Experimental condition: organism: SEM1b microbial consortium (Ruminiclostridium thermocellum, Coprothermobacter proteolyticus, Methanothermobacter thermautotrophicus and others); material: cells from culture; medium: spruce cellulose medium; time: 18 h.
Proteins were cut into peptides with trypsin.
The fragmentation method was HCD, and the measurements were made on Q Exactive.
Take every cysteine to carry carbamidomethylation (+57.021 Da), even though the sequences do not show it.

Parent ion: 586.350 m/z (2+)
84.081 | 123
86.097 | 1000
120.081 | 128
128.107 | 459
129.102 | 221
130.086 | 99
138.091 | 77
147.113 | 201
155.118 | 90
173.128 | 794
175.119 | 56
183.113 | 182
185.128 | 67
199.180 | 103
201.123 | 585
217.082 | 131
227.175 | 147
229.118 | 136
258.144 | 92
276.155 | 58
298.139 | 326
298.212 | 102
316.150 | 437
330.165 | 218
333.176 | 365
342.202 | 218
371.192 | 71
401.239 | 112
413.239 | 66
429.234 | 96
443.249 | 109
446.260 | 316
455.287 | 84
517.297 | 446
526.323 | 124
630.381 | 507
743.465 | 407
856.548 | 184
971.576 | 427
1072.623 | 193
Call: VTDLLIALGEK
How sure: very high
Modified residues: none; Calculated monoisotopic mass: 1170.6860 Da; Bond coverage: 10 of 10; From protein: Aspartokinase (Cthe_1375, A3DF78); Protein positions: 48-58; Protein's organism: Acetivibrio thermocellus; Neutral mass: 1170.685 Da; Order not shown by the fragments: none
Peaks accounted for: 84.081 [immonium K-NH3] | 86.097 [immonium L/I] | 129.102 [y1-H2O+] | 130.086 [y1-NH3+] | 147.113 [y1+] | 173.128 [a2+] | 183.113 [b2-H2O+] | 185.128 [int(IA)] | 199.180 [int(LL-CO)] | 201.123 [b2+] | 217.082 [int(TD)] | 227.175 [int(LL)] | 229.118 [int(DL)] | 258.144 [y2-H2O+] | 276.155 [y2+] | 298.139 [b3-H2O+] | 298.212 [int(LIA)] | 316.150 [b3+] | 330.165 [int(TDL)] | 333.176 [y3+] | 342.202 [int(DLL)] | 371.192 [int(ALGE)] | 401.239 [a4+] | 429.234 [b4+] | 443.249 [int(TDLL)] | 446.260 [y4+] | 455.287 [int(DLLI)] | 517.297 [y5+] | 630.381 [y6+] | 743.465 [y7+] | 856.548 [y8+] | 971.576 [y9+] | 1072.623 [y10+]